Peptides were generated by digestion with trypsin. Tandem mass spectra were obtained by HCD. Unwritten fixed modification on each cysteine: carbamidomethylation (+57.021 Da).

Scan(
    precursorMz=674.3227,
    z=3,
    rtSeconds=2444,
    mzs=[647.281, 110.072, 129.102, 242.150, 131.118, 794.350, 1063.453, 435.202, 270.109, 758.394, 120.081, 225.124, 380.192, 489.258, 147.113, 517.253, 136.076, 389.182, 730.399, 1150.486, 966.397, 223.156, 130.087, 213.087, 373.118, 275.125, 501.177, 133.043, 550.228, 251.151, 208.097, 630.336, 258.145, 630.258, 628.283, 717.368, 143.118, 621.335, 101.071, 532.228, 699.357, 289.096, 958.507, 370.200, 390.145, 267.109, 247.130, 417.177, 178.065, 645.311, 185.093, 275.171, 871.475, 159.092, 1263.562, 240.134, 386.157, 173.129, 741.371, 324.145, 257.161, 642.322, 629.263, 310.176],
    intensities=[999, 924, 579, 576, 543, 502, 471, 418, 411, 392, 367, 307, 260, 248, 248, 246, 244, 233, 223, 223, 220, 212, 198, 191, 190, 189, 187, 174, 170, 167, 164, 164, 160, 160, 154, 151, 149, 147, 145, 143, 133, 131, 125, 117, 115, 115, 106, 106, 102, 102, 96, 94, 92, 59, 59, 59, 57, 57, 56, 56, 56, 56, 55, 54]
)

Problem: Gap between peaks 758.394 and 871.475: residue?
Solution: The match is leucine or isoleucine (L/I): gap 113.081, residue mass 113.084.

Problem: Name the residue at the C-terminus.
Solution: The residue is lysine (K).

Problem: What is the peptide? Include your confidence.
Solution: IQLEHHISPGDFPDCQK (confident, 99%)

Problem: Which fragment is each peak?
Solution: 147.113 -> y1, 275.171 -> y2, 435.202 -> y3, 550.228 -> y4, 647.281 -> y5, 324.145 -> y5^2, 794.350 -> y6, 966.397 -> y8, 1063.453 -> y9, 532.228 -> y9^2, 1150.486 -> y10, 1263.562 -> y11, 242.150 -> b2, 621.335 -> b5, 758.394 -> b6, 871.475 -> b7, 958.507 -> b8, 129.102 -> y1-H2O, 130.087 -> y1-NH3, 257.161 -> y2-H2O, 258.145 -> y2-NH3, 630.258 -> y5-NH3, 225.124 -> b2-NH3, 741.371 -> b6-NH3, 730.399 -> a6, 185.093 -> internal SP, 213.087 -> internal PD, 223.156 -> internal HI-CO, 247.130 -> internal HH-CO, 251.151 -> internal HI, 267.109 -> internal EH, 270.109 -> internal PGD, 275.125 -> internal HH, 289.096 -> internal CQ, 373.118 -> internal PDC, 380.192 -> internal LEH, 417.177 -> internal PGDF, 501.177 -> internal PDCQ, 517.253 -> internal LEHH, 101.071 -> imm(Q), 110.072 -> imm(H), 120.081 -> imm(F), 133.043 -> imm(C(cam))